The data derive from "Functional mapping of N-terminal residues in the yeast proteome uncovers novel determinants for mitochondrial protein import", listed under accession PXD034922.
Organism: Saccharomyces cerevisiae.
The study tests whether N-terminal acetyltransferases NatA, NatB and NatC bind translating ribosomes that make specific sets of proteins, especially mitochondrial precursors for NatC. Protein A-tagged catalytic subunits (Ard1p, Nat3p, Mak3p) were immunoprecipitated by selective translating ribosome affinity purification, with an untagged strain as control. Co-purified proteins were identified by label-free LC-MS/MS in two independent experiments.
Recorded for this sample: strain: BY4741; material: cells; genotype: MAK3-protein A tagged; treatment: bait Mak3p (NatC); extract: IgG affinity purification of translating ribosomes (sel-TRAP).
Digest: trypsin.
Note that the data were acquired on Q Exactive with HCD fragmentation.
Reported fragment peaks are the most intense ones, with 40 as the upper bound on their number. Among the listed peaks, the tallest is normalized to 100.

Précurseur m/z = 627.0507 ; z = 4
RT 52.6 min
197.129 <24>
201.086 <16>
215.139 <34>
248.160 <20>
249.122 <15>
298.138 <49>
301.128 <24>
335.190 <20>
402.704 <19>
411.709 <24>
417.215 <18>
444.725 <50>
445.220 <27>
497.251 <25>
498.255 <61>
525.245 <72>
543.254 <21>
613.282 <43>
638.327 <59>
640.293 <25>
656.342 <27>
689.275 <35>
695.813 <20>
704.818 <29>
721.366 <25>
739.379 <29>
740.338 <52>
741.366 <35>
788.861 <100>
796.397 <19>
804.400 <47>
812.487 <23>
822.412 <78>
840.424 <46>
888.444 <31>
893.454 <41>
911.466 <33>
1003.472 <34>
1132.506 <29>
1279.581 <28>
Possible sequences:
  EIYHITTAPAEFEDFKDYSTK	99%
Mods: none; Molecular formula: C115H165N25O38; Monoisotopic mass: 2504.1747 Da; Intensity explained: 70%; Backbone bonds with an ion: 13 of 20; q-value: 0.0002; From protein: Protein PSP2 (PSP2, P50109); Measured neutral mass: 2504.174 Da; Order taken from the database: E1-H4, T6-A8, F15-K16, T20-K21
Ions assigned: 201.086 = internal-AE | 215.139 = a2 | 248.160 = y2 | 298.138 = y5-H2O^2 | 301.128 = internal-YH | 335.190 = y3 | 444.725 = y7^2 | 498.255 = y4 | 525.245 = b4-H2O | 543.254 = b4 | 613.282 = y5 | 638.327 = b5-H2O | 640.293 = y10^2 | 656.342 = b5 | 689.275 = internal-PAEFED | 695.813 = y11-H2O^2 | 704.818 = y11^2 | 739.379 = b6-H2O | 740.338 = y12^2 | 788.861 = y13^2 | 840.424 = b7-H2O | 888.444 = y7 | 911.466 = b8-H2O | 1003.472 = y8 | 1132.506 = y9 | 1279.581 = y10